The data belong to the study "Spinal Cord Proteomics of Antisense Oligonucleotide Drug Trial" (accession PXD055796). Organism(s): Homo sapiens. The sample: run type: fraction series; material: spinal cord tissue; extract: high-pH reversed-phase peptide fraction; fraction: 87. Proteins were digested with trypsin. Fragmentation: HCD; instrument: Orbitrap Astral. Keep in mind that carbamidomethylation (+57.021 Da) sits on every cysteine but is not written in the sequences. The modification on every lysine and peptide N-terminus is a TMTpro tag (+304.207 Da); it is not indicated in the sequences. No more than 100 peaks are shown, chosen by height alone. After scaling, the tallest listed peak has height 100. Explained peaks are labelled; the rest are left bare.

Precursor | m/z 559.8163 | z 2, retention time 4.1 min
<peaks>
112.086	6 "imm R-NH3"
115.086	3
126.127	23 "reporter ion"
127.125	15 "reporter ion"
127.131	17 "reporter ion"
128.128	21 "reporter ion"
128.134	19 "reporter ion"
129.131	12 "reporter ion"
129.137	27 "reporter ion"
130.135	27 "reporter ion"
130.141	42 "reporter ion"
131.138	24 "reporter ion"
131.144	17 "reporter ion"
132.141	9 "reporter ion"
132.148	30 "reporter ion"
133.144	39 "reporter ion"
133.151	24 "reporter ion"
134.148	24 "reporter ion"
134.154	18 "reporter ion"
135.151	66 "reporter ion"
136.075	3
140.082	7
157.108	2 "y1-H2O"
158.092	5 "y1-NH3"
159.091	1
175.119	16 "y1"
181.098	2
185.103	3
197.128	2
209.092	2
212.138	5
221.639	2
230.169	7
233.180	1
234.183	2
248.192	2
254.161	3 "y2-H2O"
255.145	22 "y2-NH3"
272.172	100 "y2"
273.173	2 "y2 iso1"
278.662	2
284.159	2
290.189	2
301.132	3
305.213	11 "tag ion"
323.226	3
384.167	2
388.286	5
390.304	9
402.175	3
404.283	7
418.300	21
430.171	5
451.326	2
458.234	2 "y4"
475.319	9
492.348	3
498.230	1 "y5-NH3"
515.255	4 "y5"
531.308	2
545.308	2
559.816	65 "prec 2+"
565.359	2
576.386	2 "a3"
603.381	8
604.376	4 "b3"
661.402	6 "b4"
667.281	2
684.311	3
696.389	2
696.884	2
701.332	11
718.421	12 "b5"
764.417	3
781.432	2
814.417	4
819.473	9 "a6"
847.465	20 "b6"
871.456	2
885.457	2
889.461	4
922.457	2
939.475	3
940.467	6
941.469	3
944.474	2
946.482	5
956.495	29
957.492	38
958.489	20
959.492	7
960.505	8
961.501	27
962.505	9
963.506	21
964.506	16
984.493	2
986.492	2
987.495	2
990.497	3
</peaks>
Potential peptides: {"R(+0.98)AAGGEPR": "90%"}
Mods: citrullination on R1 | Precursor error: +1.4 ppm | Matched intensity: 67% | Bonds covered: 5 of 7 | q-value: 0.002 | Protein match: DNA repair protein complementing XP-C cells (XPC, Q01831) | Location: 5-12 | Residues whose order the peaks leave open: R1-A3